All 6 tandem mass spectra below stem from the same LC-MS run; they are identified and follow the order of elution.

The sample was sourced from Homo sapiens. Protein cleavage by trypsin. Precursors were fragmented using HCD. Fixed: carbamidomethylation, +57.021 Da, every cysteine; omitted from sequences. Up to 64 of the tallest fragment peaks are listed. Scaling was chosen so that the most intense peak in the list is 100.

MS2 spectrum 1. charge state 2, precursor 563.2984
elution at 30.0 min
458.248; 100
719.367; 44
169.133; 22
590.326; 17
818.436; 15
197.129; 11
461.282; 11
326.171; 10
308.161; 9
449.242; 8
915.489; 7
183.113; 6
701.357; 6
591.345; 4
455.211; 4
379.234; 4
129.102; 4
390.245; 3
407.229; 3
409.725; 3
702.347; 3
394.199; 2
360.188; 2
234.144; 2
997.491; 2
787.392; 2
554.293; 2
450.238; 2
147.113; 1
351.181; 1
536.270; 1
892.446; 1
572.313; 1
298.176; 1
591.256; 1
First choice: (pyro)-QVPVEEARSK
How sure: 0.99
Mass error: -0.3 ppm
Matched intensity: 96%
Bonds covered: 8 of 9
What each peak is:
458.248; 100 (y8++)
719.367; 44 (y6+)
169.133; 22 (int. VP-CO)
590.326; 17 (y5+)
818.436; 15 (y7+)
197.129; 11 (int. VP)
461.282; 11 (y4+)
326.171; 10 (int. PVE)
308.161; 9 (b3+)
449.242; 8 (y8-H2O++)
915.489; 7 (y8+)
183.113; 6 (a2+)
701.357; 6 (y6-H2O+)
591.345; 4 (?)
455.211; 4 (int. PVEE)
379.234; 4 (a4+)
129.102; 4 (y1-H2O+)
390.245; 3 (y3+)
407.229; 3 (b4+)
409.725; 3 (y7++)
702.347; 3 (y6-NH3+)
394.199; 2 (?)
360.188; 2 (y6++)
234.144; 2 (y2+)
997.491; 2 (?)
787.392; 2 (?)
554.293; 2 (parent-H2O++)
450.238; 2 (?)
147.113; 1 (y1+)
351.181; 1 (y6-H2O++)
536.270; 1 (b5+)
892.446; 1 (b8+)
572.313; 1 (y5-H2O+)
298.176; 1 (?)
591.256; 1 (?)

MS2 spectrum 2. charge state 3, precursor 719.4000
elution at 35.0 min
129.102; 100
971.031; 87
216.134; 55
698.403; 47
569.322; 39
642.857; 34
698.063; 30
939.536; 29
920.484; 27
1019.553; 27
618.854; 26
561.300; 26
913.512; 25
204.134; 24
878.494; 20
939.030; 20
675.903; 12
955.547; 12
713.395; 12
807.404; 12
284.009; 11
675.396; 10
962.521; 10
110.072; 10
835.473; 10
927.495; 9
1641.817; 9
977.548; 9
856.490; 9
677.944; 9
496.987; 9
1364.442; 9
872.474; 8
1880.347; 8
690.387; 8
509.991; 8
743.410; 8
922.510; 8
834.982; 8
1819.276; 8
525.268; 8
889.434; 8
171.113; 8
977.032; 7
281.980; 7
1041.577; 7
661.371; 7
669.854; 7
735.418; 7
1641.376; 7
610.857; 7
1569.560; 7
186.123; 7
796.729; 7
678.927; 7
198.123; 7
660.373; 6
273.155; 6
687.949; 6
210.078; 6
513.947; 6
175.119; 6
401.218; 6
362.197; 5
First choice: SKGQSSLALHKVIM(ox)VGSGGVGK
How sure: 0.99
Mass error: -0.1 ppm
Matched intensity: 74%
Bonds covered: 12 of 21
What each peak is:
129.102; 100 (y1-H2O+)
971.031; 87 (y20++)
216.134; 55 (b2+)
698.403; 47 (parent-CH4SO+++ isotope)
569.322; 39 (b11++)
642.857; 34 (y13++)
698.063; 30 (parent-CH4SO+++)
939.536; 29 (y20-CH4SO++ isotope)
920.484; 27 (y10+)
1019.553; 27 (y11+)
618.854; 26 (b12++)
561.300; 26 (y7+)
913.512; 25 (?)
204.134; 24 (y2+)
878.494; 20 (y18++)
939.030; 20 (y20-CH4SO++)
675.903; 12 (b13++ isotope)
955.547; 12 (?)
713.395; 12 (parent-H2O+++)
807.404; 12 (y9+)
284.009; 11 (?)
675.396; 10 (b13++)
962.521; 10 (y20-NH3++)
110.072; 10 (immonium H)
835.473; 10 (?)
927.495; 9 (b19++)
1641.817; 9 (?)
977.548; 9 (?)
856.490; 9 (y10-CH4SO+)
677.944; 9 (?)
496.987; 9 (?)
1364.442; 9 (?)
872.474; 8 (b9+)
1880.347; 8 (?)
690.387; 8 (y14-H2O++)
509.991; 8 (?)
743.410; 8 (?)
922.510; 8 (?)
834.982; 8 (y17++)
1819.276; 8 (?)
525.268; 8 (?)
889.434; 8 (?)
171.113; 8 (?)
977.032; 7 (b20++)
281.980; 7 (?)
1041.577; 7 (?)
661.371; 7 (?)
669.854; 7 (?)
735.418; 7 (?)
1641.376; 7 (?)
610.857; 7 (y13-CH4SO++)
1569.560; 7 (?)
186.123; 7 (y2-H2O+)
796.729; 7 (?)
678.927; 7 (?)
198.123; 7 (b2-H2O+)
660.373; 6 (y8+)
273.155; 6 (b3+)
687.949; 6 (?)
210.078; 6 (?)
513.947; 6 (?)
175.119; 6 (?)
401.218; 6 (b4+)
362.197; 5 (?)

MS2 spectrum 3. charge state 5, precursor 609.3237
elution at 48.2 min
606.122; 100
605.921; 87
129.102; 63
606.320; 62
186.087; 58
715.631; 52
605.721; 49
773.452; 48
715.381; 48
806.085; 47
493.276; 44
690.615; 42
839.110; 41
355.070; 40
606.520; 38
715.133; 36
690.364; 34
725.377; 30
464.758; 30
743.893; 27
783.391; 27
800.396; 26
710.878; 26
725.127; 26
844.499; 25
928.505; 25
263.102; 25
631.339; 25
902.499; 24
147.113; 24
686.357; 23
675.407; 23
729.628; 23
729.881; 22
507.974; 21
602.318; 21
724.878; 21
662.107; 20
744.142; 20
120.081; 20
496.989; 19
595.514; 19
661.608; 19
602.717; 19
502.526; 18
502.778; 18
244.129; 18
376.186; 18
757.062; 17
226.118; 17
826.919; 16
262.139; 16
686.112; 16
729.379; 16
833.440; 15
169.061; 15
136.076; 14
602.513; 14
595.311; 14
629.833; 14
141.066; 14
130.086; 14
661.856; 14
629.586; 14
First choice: ANVDKVFFDLMREIRTKKMSENKDK
How sure: 0.90
Mass error: +1.0 ppm
Matched intensity: 41%
Bonds covered: 7 of 24
What each peak is:
606.122; 100 (parent-NH3^5 isotope)
605.921; 87 (parent-NH3^5)
129.102; 63 (y1-H2O+)
606.320; 62 (parent-NH3^5 2nd isotope)
186.087; 58 (b2+)
715.631; 52 (?)
605.721; 49 (parent-H2O^5)
773.452; 48 (?)
715.381; 48 (?)
806.085; 47 (y19+++)
493.276; 44 (y12+++)
690.615; 42 (?)
839.110; 41 (y20+++)
355.070; 40 (?)
606.520; 38 (parent-NH3^5 3rd isotope)
715.133; 36 (?)
690.364; 34 (?)
725.377; 30 (?)
464.758; 30 (?)
743.893; 27 (?)
783.391; 27 (b13++)
800.396; 26 (?)
710.878; 26 (?)
725.127; 26 (?)
844.499; 25 (?)
928.505; 25 (?)
263.102; 25 (?)
631.339; 25 (?)
902.499; 24 (?)
147.113; 24 (y1+)
686.357; 23 (?)
675.407; 23 (?)
729.628; 23 (?)
729.881; 22 (?)
507.974; 21 (?)
602.318; 21 (?)
724.878; 21 (?)
662.107; 20 (?)
744.142; 20 (?)
120.081; 20 (immonium F)
496.989; 19 (?)
595.514; 19 (?)
661.608; 19 (?)
602.717; 19 (?)
502.526; 18 (?)
502.778; 18 (?)
244.129; 18 (y2-H2O+)
376.186; 18 (int. FDL)
757.062; 17 (y18+++)
226.118; 17 (?)
826.919; 16 (?)
262.139; 16 (y2+)
686.112; 16 (?)
729.379; 16 (?)
833.440; 15 (?)
169.061; 15 (b2-NH3+)
136.076; 14 (?)
602.513; 14 (?)
595.311; 14 (?)
629.833; 14 (?)
141.066; 14 (?)
130.086; 14 (y1-NH3+)
661.856; 14 (?)
629.586; 14 (?)

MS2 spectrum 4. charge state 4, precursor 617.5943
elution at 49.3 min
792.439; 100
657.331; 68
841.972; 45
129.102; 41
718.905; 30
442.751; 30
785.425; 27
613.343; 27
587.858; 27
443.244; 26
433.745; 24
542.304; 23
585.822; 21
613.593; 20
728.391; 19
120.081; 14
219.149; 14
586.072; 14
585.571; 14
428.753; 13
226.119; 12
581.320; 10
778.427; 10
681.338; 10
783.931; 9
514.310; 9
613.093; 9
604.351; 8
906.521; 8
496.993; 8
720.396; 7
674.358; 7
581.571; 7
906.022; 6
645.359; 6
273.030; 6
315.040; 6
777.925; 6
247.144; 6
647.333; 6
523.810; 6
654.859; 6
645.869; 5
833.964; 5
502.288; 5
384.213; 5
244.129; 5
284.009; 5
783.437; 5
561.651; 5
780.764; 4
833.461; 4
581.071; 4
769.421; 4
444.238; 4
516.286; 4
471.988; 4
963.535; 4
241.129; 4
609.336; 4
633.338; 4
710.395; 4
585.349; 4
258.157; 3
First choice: TRANVDKVFFDLMREIRTKK
How sure: 0.90
Mass error: -2.0 ppm
Matched intensity: 70%
Bonds covered: 7 of 19
What each peak is:
792.439; 100 (y12++)
657.331; 68 (b6+)
841.972; 45 (y13++)
129.102; 41 (y1-H2O+)
718.905; 30 (y11++)
442.751; 30 (b8++)
785.425; 27 (b7+)
613.343; 27 (parent-NH3++++)
587.858; 27 (y9++)
443.244; 26 (?)
433.745; 24 (b8-H2O++)
542.304; 23 (b5+)
585.822; 21 (?)
613.593; 20 (parent-NH3++++ isotope)
728.391; 19 (?)
120.081; 14 (immonium F)
219.149; 14 (int. VF-CO)
586.072; 14 (?)
585.571; 14 (?)
428.753; 13 (?)
226.119; 12 (?)
581.320; 10 (?)
778.427; 10 (?)
681.338; 10 (?)
783.931; 9 (y12-NH3++)
514.310; 9 (a5+)
613.093; 9 (parent-H2O++++)
604.351; 8 (y14+++)
906.521; 8 (y14++ isotope)
496.993; 8 (?)
720.396; 7 (?)
674.358; 7 (?)
581.571; 7 (?)
906.022; 6 (y14++)
645.359; 6 (?)
273.030; 6 (?)
315.040; 6 (?)
777.925; 6 (?)
247.144; 6 (int. VF)
647.333; 6 (b11++)
523.810; 6 (?)
654.859; 6 (?)
645.869; 5 (?)
833.964; 5 (y13-NH3++ isotope)
502.288; 5 (?)
384.213; 5 (b7-H2O++)
244.129; 5 (int. DK)
284.009; 5 (?)
783.437; 5 (y12-H2O++)
561.651; 5 (y13+++)
780.764; 4 (?)
833.461; 4 (y13-NH3++)
581.071; 4 (?)
769.421; 4 (?)
444.238; 4 (?)
516.286; 4 (b9++)
471.988; 4 (?)
963.535; 4 (y15++)
241.129; 4 (b2-NH3+)
609.336; 4 (?)
633.338; 4 (?)
710.395; 4 (y11-NH3++)
585.349; 4 (?)
258.157; 3 (b2+)

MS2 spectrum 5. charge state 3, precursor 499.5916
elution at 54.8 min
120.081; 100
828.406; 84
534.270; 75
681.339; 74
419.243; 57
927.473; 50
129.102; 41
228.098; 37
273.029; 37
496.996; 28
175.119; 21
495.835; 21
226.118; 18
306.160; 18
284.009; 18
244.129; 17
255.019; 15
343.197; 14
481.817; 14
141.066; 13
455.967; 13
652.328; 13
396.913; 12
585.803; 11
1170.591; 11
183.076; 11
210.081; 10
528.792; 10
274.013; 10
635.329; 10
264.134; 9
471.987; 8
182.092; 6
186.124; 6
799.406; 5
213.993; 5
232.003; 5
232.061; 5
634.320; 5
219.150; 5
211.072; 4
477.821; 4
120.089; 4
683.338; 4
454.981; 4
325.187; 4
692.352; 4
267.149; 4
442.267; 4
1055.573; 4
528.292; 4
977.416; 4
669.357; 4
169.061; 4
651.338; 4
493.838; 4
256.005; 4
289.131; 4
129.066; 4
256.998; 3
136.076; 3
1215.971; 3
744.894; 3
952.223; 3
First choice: (ac)-ANVDKVFFDLMR
How sure: 0.99
Mass error: +2.4 ppm
Matched intensity: 61%
Bonds covered: 11 of 11
What each peak is:
120.081; 100 (immonium F)
828.406; 84 (y6+)
534.270; 75 (y4+)
681.339; 74 (y5+)
419.243; 57 (y3+)
927.473; 50 (y7+)
129.102; 41 (?)
228.098; 37 (b2+)
273.029; 37 (?)
496.996; 28 (?)
175.119; 21 (y1+)
495.835; 21 (?)
226.118; 18 (?)
306.160; 18 (y2+)
284.009; 18 (?)
244.129; 17 (int. DK)
255.019; 15 (?)
343.197; 14 (int. VDK)
481.817; 14 (?)
141.066; 13 (?)
455.967; 13 (?)
652.328; 13 (b6-NH3+)
396.913; 12 (?)
585.803; 11 (y9++)
1170.591; 11 (y9+)
183.076; 11 (?)
210.081; 10 (?)
528.792; 10 (?)
274.013; 10 (?)
635.329; 10 (?)
264.134; 9 (?)
471.987; 8 (?)
182.092; 6 (?)
186.124; 6 (?)
799.406; 5 (b7-NH3+)
213.993; 5 (?)
232.003; 5 (?)
232.061; 5 (?)
634.320; 5 (?)
219.150; 5 (?)
211.072; 4 (b2-NH3+)
477.821; 4 (?)
120.089; 4 (?)
683.338; 4 (?)
454.981; 4 (?)
325.187; 4 (?)
692.352; 4 (y11++)
267.149; 4 (?)
442.267; 4 (int. VDKV)
1055.573; 4 (y8+)
528.292; 4 (y8++)
977.416; 4 (?)
669.357; 4 (b6+)
169.061; 4 (?)
651.338; 4 (?)
493.838; 4 (?)
256.005; 4 (?)
289.131; 4 (y2-NH3+)
129.066; 4 (?)
256.998; 3 (?)
136.076; 3 (?)
1215.971; 3 (?)
744.894; 3 (?)
952.223; 3 (?)

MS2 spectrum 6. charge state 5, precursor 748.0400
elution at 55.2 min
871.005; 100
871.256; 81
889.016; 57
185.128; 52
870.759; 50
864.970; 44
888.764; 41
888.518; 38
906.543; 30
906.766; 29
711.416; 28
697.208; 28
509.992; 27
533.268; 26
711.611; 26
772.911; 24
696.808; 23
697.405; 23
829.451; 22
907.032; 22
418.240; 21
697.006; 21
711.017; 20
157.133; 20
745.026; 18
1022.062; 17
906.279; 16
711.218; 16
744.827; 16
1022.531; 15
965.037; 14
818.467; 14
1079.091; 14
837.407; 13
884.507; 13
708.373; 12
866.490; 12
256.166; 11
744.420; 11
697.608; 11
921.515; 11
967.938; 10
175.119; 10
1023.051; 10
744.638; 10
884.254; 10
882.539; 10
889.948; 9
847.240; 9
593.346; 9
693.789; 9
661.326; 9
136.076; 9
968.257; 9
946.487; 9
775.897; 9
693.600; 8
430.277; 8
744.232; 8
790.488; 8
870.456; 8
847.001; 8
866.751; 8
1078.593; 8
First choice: LAAPLLKRLSLSTSKLNSLAIGLRQIAASSQDSVGR with an M+1 precursor
How sure: 0.90
Matched intensity: 38%
Bonds covered: 13 of 35
What each peak is:
871.005; 100 (?)
871.256; 81 (?)
889.016; 57 (?)
185.128; 52 (b2+)
870.759; 50 (?)
864.970; 44 (y17++)
888.764; 41 (?)
888.518; 38 (?)
906.543; 30 (?)
906.766; 29 (?)
711.416; 28 (y34^5 2nd isotope)
697.208; 28 (y33^5 2nd isotope)
509.992; 27 (?)
533.268; 26 (y5+)
711.611; 26 (y34^5 3rd isotope)
772.911; 24 (y15++)
696.808; 23 (y33^5)
697.405; 23 (y33^5 3rd isotope)
829.451; 22 (y16++)
907.032; 22 (?)
418.240; 21 (y4+)
697.006; 21 (y33^5 isotope)
711.017; 20 (y34^5)
157.133; 20 (a2+)
745.026; 18 (?)
1022.062; 17 (?)
906.279; 16 (?)
711.218; 16 (y34^5 isotope)
744.827; 16 (?)
1022.531; 15 (?)
965.037; 14 (y19++)
818.467; 14 (?)
1079.091; 14 (y21++ isotope)
837.407; 13 (?)
884.507; 13 (?)
708.373; 12 (?)
866.490; 12 (?)
256.166; 11 (b3+)
744.420; 11 (?)
697.608; 11 (?)
921.515; 11 (y18++)
967.938; 10 (?)
175.119; 10 (y1+)
1023.051; 10 (?)
744.638; 10 (?)
884.254; 10 (?)
882.539; 10 (b25+++)
889.948; 9 (?)
847.240; 9 (?)
593.346; 9 (?)
693.789; 9 (?)
661.326; 9 (y6+)
136.076; 9 (?)
968.257; 9 (?)
946.487; 9 (?)
775.897; 9 (?)
693.600; 8 (?)
430.277; 8 (?)
744.232; 8 (parent-H2O^5)
790.488; 8 (?)
870.456; 8 (?)
847.001; 8 (?)
866.751; 8 (?)
1078.593; 8 (y21++)